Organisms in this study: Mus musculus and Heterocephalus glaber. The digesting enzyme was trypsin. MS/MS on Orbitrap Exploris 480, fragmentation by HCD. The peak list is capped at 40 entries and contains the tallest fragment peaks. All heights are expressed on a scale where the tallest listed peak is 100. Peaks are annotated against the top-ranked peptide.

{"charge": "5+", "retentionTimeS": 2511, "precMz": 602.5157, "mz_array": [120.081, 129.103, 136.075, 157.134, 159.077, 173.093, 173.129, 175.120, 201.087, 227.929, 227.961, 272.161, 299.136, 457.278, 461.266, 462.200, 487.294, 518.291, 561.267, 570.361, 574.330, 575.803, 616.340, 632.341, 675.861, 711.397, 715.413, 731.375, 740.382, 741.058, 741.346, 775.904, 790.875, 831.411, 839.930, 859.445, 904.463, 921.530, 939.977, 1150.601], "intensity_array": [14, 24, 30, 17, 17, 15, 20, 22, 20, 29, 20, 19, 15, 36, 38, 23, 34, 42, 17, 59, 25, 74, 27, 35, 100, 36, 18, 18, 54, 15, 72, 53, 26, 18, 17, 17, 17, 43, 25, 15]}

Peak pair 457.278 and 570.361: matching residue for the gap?
Difference 113.083, in line with leucine or isoleucine (L/I) (residue mass 113.084).

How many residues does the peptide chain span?
The peptide is 28 residues long.

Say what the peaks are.
175.120 -> y1 +R; 574.330 -> y5; 711.397 -> y6 +H; 921.530 -> y8 +PL; 461.266 -> y8^2+; 518.291 -> y9^2+ +N; 1150.601 -> y10 +D; 575.803 -> y10^2+; 632.341 -> y11^2+ +I; 675.861 -> y12^2+ +S; 740.382 -> y13^2+ +E; 775.904 -> y14^2+ +A; 839.930 -> y15^2+ +Q; 904.463 -> y16^2+ +E; 939.977 -> y17^2+ +A; 457.278 -> b5; 570.361 -> b6 +I; 731.375 -> y13-18^2+; 831.411 -> y15-17^2+; 159.077 -> internal TG; 173.093 -> internal AE-28; 201.087 -> internal AE; 272.161 -> internal TGL; 299.136 -> internal PSN; 462.200 -> internal PSNY; 561.267 -> internal PSNYV; 136.075 -> Y immonium

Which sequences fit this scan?
GKTGLIPSNYVAEQAESIDNPLHEAAKR
Chance of being right: 0.99